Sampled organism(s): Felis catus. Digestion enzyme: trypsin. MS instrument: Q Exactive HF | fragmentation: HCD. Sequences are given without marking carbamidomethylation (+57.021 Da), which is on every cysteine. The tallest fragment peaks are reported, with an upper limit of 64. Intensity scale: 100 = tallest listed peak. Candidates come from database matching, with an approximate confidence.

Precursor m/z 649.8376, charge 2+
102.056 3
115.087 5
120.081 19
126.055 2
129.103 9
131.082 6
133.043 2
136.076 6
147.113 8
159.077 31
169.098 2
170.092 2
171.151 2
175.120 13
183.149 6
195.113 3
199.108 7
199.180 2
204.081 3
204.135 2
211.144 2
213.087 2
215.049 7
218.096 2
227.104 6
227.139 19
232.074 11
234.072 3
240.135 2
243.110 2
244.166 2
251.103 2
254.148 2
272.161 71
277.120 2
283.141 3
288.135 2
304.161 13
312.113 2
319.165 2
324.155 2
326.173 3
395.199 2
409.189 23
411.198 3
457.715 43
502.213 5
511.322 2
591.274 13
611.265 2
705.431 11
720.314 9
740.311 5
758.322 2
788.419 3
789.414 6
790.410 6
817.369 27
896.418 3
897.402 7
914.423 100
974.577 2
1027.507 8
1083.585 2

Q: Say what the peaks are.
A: {"914.423": "y8", "272.161": "b3", "457.715": "y8^2", "159.077": "b2", "817.369": "y7", "409.189": "y7^2", "591.274": "y5", "304.161": "y2", "175.120": "y1", "720.314": "y6", "1027.507": "y9", "199.108": "int(PE-CO)", "897.402": "y8-NH3", "131.082": "a2", "227.104": "int(PE)", "183.149": "int(LP-CO)", "102.056": "imm E", "896.418": "y8-H2O", "195.113": "int(PP)", "244.166": "a3", "254.148": "b3-H2O", "324.155": "int(PPE)", "611.265": "int(PPEASE)", "211.144": "int(LP)"}

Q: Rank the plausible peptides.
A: SALLPPEASEER (prob. 99%)

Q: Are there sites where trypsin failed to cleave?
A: None.